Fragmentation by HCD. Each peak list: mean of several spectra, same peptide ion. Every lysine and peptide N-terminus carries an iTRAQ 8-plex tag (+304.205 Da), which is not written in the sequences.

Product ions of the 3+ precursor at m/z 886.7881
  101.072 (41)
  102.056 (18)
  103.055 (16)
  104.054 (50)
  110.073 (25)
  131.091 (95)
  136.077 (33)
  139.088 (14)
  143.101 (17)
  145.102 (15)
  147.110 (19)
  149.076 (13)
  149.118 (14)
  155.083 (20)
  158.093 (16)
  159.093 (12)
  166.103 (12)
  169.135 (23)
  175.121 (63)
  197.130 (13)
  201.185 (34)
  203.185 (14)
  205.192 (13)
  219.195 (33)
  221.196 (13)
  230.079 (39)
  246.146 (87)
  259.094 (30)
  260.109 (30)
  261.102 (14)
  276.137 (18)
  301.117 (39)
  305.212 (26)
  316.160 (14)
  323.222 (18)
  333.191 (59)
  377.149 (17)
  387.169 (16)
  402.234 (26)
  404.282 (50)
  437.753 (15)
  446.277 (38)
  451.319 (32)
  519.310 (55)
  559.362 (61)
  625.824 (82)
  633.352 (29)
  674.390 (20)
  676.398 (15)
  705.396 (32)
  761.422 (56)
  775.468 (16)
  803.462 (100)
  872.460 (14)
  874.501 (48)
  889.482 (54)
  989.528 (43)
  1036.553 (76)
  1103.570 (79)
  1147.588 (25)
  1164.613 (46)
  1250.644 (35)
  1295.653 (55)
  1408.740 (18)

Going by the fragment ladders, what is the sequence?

The precursor at m/z 886.7881 with charge 3+ has a neutral mass of 2657.342 Da.

y ladder, read from the C-terminal end, beginning with water plus a proton (19.018):
y1 175.121: +156.103 = R
y3 333.191: +158.070 = a gap, perhaps A + S, or G + T
y4 446.277: +113.086 = L/I
y5 559.362: +113.085 = L/I
y6 674.390: +115.028 = D
y7 761.422: +87.032 = S
y8 889.482: +128.060 = Q
y9 1036.553: +147.071 = F
y10 1164.613: +128.060 = Q
y11 1295.653: +131.040 = M
y12 1408.740: +113.087 = L/I
Mass difference, last y ion to MH+: 1249.61 = a stretch of undetermined residues

Starting from a proton (1.007), the b series reads from the N-terminus:
b1 404.282: +403.275 = V with the terminal +304.21
b2 519.310: +115.028 = D
b 633.352: +114.042 = tentatively N, or G + G
b 803.462: +170.110 = a gap, perhaps A + V, or G + L/I
b 874.501: +71.039 = A
b 989.528: +115.027 = tentatively D
b 1103.570: +114.042 = N
b 1250.644: +147.074 = F

Sequence with mass gaps: VD(114.042 Da)(170.110 Da)A(115.027 Da)NFLMQFQSDLL(158.070 Da)R. Mass does not tell L from I, so L stands for either.

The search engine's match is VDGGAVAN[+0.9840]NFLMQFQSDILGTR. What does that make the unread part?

114.042: GG, 114.043 by calculation
170.110: AV, 170.106 by calculation
115.027: N[+0.9840], 115.027 by calculation
158.070: GT, 158.069 by calculation
Its calculated mass is 2657.343 Da, and the precursor gives 2657.342.

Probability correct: 95%
Interpreted peaks: 101.07: Imm-Q, 104.05: Imm-M, 158.09: y1-NH3, 175.12: y1, 230.08: internal N[+0.9840]N, 260.11: internal MQ, 276.14: internal QF, 301.12: internal AN[+0.9840]N, 305.21: cleaved tag, 333.19: y3, 377.15: internal N[+0.9840]NF, 404.28: b1, 446.28: y4, 519.31: b2, 559.36: y5, 633.35: b4, 674.39: y6, 761.42: y7, 775.47: a6, 803.46: b6, 872.46: y8-NH3, 874.50: b7, 889.48: y8, 989.53: b8, 1036.55: y9, 1103.57: b9, 1147.59: y10-NH3, 1164.61: y10, 1250.64: b10, 1295.65: y11, 1408.74: y12